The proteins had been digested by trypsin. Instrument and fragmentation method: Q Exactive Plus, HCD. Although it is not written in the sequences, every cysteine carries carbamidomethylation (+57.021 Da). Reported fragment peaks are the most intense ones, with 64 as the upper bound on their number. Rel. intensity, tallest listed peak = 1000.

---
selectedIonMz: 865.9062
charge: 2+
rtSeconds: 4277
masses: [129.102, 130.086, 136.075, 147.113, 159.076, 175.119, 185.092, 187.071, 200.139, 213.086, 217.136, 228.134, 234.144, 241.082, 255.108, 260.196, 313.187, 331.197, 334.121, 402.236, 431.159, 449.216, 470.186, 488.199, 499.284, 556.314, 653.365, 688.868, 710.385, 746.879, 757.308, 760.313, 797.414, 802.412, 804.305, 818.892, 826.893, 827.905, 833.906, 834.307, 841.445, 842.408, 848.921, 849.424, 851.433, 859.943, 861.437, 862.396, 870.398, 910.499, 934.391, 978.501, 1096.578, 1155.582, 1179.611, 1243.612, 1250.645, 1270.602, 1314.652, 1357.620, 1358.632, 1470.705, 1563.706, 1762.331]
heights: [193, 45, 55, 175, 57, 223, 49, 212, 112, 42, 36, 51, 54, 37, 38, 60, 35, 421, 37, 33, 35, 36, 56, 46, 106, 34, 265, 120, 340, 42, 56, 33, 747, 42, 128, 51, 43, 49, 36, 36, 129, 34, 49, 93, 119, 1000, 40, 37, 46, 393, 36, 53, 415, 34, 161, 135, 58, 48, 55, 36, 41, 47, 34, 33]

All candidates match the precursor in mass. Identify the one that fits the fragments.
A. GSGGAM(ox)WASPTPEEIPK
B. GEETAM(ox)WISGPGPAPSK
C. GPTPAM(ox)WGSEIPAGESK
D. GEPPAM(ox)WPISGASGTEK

Candidate B. b and y ion matches: 2 for A, 16 for B, 2 for C and 3 for D.

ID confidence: firm
Interpreted peaks:
797.414,y9
331.197,y3
1096.578,y11
910.499,y10
710.385,y8
653.365,y7
187.071,b2
129.102,y1-H2O
147.113,y1
1179.611,y12-CH4SO
1243.612,y12
499.284,y5
1250.645,y13-CH4SO
159.076,a2
470.186,b5-H2O
1314.652,y13
234.144,y2
185.092,internal PS
870.398,b8-CH4SO
488.199,b5
130.086,y1-NH3
334.121,internal M(ox)W
934.391,b8
833.906,prec-CH4SO++
313.187,y3-H2O
556.314,y6
402.236,y4